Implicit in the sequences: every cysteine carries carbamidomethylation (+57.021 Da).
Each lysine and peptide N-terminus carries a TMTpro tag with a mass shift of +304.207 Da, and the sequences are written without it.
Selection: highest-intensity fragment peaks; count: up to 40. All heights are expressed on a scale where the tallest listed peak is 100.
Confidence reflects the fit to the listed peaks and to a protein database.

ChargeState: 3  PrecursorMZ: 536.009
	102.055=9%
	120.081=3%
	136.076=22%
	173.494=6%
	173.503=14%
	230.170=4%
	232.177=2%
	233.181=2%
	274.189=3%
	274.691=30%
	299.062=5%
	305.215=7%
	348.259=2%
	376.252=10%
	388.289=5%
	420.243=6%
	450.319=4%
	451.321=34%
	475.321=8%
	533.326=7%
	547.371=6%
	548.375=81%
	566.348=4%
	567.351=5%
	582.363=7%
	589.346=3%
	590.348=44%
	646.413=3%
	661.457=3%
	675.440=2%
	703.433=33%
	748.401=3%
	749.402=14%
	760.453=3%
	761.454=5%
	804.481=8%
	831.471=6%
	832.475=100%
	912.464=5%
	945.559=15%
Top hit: AVDLQ[+0.9840]ILPK
P(correct): 99%
Modifications: deamidation on Q5
Monoisotopic mass: 1604.9998 Da
Cleavages seen: 8 of 8
Protein: Large ribosomal subunit protein eL6 (Rpl6, P47911)
Residues: 260-268
Neutral mass: 1605.005 Da
Explained peaks: {"832.475": "b5", "548.375": "y2", "590.348": "b3", "451.321": "y1", "703.433": "b4", "274.691": "y2++", "945.559": "b6", "376.252": "b1", "475.321": "b2", "804.481": "a5", "305.215": "whole tag", "566.348": "y7++", "661.457": "y3", "675.440": "a4", "348.259": "a1"}

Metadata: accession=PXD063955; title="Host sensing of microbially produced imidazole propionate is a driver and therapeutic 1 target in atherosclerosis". Sample organism: Mus musculus. Digested with trypsin. Run on Orbitrap Fusion, fragmented with HCD.